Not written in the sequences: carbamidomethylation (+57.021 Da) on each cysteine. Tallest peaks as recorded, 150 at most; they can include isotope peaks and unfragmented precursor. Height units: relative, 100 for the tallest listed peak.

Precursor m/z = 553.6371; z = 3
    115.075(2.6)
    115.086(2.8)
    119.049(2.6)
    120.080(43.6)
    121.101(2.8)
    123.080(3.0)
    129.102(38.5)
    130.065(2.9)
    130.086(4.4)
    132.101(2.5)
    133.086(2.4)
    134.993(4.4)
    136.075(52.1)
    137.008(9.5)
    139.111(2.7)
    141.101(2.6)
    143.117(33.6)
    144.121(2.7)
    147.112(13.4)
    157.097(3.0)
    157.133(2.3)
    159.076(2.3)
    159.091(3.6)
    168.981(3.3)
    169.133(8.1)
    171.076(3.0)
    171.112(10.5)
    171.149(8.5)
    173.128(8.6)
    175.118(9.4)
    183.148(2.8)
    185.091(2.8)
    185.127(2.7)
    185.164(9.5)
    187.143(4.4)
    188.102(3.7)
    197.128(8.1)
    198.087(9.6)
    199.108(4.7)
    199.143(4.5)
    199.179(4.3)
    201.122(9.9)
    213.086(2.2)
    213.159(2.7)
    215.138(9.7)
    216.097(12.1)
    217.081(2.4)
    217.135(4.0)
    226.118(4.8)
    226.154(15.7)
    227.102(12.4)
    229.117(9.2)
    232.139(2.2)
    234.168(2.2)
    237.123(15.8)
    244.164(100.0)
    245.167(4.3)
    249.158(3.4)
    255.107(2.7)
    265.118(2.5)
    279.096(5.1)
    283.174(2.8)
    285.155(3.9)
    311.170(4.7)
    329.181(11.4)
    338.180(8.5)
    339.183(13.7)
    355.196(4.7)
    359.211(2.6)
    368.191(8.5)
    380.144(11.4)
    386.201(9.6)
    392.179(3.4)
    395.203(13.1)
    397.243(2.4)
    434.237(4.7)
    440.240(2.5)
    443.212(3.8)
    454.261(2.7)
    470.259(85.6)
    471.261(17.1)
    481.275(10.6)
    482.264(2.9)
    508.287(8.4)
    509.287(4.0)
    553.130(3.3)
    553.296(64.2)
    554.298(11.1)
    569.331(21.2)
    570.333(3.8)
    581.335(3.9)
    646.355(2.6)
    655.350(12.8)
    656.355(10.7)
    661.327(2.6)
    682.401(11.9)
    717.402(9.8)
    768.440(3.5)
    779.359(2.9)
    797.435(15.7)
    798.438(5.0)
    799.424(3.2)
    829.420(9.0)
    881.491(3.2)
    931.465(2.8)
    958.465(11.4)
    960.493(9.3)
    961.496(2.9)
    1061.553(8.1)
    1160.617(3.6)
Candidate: GINTLVTYDLVPEPK
Conf.: 0.99
Lower-ranked matches: nothing close
Formula: C76H123N17O24
Explained intensity: 62%
Backbone bonds with an ion: 11 of 14
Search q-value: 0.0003
From protein: Cytochrome c oxidase subunit 5A, mitochondrial (COX5A, Q53CF8)
Location: 73-87
Organism: Macaca mulatta
Measured neutral mass: 1657.889 Da
Residues whose order the peaks leave open: G1-I2, D9-L10, P12-E13
Peak identities: y1-H2O 129.102; y1-NH3 130.086; Y immonium 136.075; a2 143.117; a2 isotope 144.121; y1 147.112; internal-VP-CO 169.133; b2 171.112; internal-VT-CO 173.128; internal-LV-CO 185.164; internal-TL-CO 187.143; internal-NT-CO 188.102; internal-VP 197.128; internal-NT-H2O 198.087; internal-PE-CO 199.108; internal-VT 201.122; internal-LV 213.159; internal-TL 215.138; internal-NT 216.097; y2-H2O 226.154; internal-PE 227.102; internal-DL 229.117; internal-TY-CO 237.123; y2 244.164; y2 isotope 245.167; internal-TY 265.118; internal-YD 279.096; b3 285.155; internal-INT-H2O 311.170; internal-INT 329.181; y3-H2O 355.196; b4-H2O 368.191; internal-TYD 380.144; b4 386.201; internal-YDL 392.179; y4 470.259; y4 isotope 471.261; b5-H2O 481.275; b5-NH3 482.264; y5 569.331; y5 isotope 570.333; y7 797.435; y7 isotope 798.438; y8 960.493; y8 isotope 961.496; y9 1061.553; y10 1160.617

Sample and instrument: Species listed for the study: Macaca mulatta and Rattus norvegicus. Proteolysis was carried out with trypsin. Instrument of acquisition: Q Exactive.